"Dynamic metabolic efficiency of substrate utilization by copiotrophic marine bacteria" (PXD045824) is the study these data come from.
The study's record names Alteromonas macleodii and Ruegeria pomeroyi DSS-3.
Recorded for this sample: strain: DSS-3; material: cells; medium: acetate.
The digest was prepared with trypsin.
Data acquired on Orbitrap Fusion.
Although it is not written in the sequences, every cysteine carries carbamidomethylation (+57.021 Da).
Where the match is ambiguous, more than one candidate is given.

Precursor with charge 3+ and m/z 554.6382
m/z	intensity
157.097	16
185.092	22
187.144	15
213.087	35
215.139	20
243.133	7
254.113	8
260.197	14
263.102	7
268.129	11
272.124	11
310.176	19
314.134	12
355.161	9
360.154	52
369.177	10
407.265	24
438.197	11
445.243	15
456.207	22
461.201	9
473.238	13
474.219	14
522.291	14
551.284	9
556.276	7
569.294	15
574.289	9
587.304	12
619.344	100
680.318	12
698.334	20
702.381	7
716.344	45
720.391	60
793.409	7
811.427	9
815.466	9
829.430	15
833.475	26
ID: SPSTTIEILTPDFLK (confident, 99%)
Modified residues: none
Molecular formula: C76H124N16O25
Mass error: +0.3 ppm
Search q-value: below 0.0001
Protein match: Lipoyl synthase (lipA, Q5LRM3)
Residues: 147-161
Measured neutral mass: 1660.893 Da
Interpreted peaks: 157.097 a2; 185.092 b2; 187.144 TI-CO internal; 213.087 PD internal; 215.139 TI internal; 243.133 IE internal; 254.113 b3-H2O; 260.197 y2; 263.102 DF internal; 272.124 b3; 310.176 y5^2; 314.134 TPD internal; 355.161 b4-H2O; 360.154 PDF internal; 407.265 y3; 456.207 b5-H2O; 461.201 TPDF internal; 473.238 PDFL internal; 474.219 b5; 522.291 y4; 569.294 b6-H2O; 587.304 b6; 619.344 y5; 698.334 b7-H2O; 702.381 y6-H2O; 716.344 b7; 720.391 y6; 815.466 y7-H2O; 829.430 b8; 833.475 y7